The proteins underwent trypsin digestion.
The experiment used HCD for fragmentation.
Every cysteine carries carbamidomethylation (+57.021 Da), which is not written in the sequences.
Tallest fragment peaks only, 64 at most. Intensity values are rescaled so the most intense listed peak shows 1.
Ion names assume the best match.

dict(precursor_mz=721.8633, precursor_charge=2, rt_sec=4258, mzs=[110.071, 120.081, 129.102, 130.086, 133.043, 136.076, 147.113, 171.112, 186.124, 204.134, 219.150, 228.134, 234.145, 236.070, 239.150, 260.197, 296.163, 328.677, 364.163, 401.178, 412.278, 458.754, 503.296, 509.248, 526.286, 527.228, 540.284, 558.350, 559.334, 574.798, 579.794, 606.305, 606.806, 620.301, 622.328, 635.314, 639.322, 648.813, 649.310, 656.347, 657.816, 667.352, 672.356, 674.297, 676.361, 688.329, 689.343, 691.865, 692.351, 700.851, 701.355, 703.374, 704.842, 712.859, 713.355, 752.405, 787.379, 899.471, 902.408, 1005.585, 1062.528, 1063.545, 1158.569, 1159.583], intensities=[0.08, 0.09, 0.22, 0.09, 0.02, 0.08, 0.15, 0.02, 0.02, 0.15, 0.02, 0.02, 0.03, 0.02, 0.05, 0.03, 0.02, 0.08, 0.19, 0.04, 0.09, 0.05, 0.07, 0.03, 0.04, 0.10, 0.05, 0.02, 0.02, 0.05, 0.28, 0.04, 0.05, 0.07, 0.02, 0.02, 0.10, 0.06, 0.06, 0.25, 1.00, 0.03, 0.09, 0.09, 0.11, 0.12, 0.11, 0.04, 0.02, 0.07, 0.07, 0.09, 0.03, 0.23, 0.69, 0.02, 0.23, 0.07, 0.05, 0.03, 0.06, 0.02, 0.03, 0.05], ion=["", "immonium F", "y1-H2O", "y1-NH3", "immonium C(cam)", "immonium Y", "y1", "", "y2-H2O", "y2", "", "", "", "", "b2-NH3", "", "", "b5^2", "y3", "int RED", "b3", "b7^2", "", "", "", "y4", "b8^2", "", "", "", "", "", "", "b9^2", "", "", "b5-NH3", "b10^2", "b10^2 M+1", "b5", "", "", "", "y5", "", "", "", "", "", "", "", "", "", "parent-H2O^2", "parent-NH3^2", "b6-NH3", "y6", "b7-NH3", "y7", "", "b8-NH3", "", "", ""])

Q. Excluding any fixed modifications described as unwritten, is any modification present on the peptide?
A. Negative.

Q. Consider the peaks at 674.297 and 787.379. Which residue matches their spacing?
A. Observed difference: 113.082. Matching residue: leucine or isoleucine (L/I). Residue mass: 113.084.

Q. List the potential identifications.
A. VRREDIFYCGK (99%)

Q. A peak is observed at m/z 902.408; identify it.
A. The m/z 902.408 peak is y7, meaning the last 7 residues (DIFYCGK), charge 1+.

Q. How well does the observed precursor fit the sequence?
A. Theoretical m/z = 721.8641, thus error = -1.1 ppm.

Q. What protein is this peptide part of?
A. Aldo-keto reductase family 1 member D1 (AKR1D1, P51857), residues 77 to 87.

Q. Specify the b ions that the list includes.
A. b3, b5, b7, b8, b9 and b10.